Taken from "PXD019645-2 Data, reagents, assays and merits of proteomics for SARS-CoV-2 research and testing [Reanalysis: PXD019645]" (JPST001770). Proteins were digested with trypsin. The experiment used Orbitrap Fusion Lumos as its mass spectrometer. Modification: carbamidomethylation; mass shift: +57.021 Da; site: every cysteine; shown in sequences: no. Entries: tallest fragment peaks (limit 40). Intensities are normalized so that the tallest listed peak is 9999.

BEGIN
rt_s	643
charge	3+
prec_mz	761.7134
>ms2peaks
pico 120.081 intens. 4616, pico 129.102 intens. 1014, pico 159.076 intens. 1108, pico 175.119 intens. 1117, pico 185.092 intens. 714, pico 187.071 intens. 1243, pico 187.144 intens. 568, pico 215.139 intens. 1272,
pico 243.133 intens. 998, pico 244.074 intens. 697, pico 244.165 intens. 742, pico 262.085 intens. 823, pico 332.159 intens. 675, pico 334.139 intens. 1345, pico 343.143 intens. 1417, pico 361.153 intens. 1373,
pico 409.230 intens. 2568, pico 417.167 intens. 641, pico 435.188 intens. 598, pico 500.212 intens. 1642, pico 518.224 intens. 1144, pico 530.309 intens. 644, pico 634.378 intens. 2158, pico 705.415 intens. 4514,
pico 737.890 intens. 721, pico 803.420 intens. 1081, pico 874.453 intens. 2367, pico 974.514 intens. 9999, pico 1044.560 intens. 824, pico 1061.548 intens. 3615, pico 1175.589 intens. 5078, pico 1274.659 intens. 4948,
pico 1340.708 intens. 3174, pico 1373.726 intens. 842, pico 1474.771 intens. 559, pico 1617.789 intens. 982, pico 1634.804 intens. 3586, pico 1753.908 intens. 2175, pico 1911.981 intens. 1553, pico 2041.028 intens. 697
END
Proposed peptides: {"DAFTTICTVVNSPGDAPKPHR": 0.99}
Formula: C98H155N29O32S; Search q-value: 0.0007; Observed mass: 2282.118 Da
Peak assignments: 120.081 = immonium F, 159.076 = a2, 175.119 = y1, 185.092 = internal-SP, 187.071 = b2, 187.144 = internal-TI-CO, 215.139 = internal-TI, 244.074 = internal-CT-H2O, 262.085 = internal-CT, 334.139 = b3, 343.143 = internal-CTV-H2O, 361.153 = internal-CTV, 409.230 = y3, 435.188 = b4, 518.224 = b5-H2O, 634.378 = y5, 705.415 = y6, 737.890 = y14²⁺, 803.420 = y7-NH3, 874.453 = y16²⁺, 974.514 = y9, 1061.548 = y10, 1175.589 = y11, 1274.659 = y12, 1373.726 = y13, 1474.771 = y14, 1617.789 = y15-NH3, 1634.804 = y15